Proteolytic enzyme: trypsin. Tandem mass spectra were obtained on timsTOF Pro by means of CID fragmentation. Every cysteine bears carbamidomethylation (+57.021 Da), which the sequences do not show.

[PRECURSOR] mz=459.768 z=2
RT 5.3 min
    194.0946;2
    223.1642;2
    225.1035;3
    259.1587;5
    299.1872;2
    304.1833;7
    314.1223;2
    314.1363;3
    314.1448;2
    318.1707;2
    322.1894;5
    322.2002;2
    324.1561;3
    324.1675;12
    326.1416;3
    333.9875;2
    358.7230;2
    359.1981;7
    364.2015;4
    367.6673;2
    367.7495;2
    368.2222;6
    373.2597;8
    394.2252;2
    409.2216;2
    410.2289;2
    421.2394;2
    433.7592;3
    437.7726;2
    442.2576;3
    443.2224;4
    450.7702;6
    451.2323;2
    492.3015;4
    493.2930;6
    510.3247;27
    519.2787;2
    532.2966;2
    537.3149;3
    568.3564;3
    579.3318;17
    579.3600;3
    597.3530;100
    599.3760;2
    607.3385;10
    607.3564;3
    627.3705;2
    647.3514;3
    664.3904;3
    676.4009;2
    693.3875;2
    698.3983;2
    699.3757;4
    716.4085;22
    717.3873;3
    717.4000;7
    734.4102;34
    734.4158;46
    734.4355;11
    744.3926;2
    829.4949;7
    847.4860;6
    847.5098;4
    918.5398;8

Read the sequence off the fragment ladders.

Precursor neutral mass is 917.521 Da (m/z 459.768, charge state 2+).

With water plus a proton (19.018) as the starting point, the y ladder from the C-terminus reads:
y? 373.2597: +354.2419 = an open gap
y? 510.3247: +137.0650 = H
y? 597.3530: +87.0283 = S
y? 734.4102: +137.0572 = H
y? 847.4860: +113.0758 = L/I
Final y -> MH+: 71.04 = A

From the N-terminus, the b series, with one proton (1.007) as its origin:
b? 322.1894: +321.1821 = an open gap
b? 409.2216: +87.0322 = S

Combined: ALHSH(354.2419 Da). These steps give only the mass of each gap. Mass does not tell L from I, so L stands for either.

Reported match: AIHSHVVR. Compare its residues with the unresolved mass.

Gap 354.2419 -> VVR (354.238)
Calculated mass 917.520 Da; observed 917.521 Da.

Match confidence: 0.98
Assigned peaks:
mz,ion
373.2597,y3 +VVR
510.3247,y4 +H
597.3530,y5 +S
734.4102,y6 +H
847.4860,y7 +I
322.1894,b3 +AIH
409.2216,b4 +S
493.2930,y4-NH3
579.3318,y5-H2O
716.4085,y6-H2O
717.3873,y6-NH3
359.1981,y6-NH3++
829.4949,y7-H2O
304.1833,b3-H2O
450.7702,p-H2O++
324.1675,internal SHV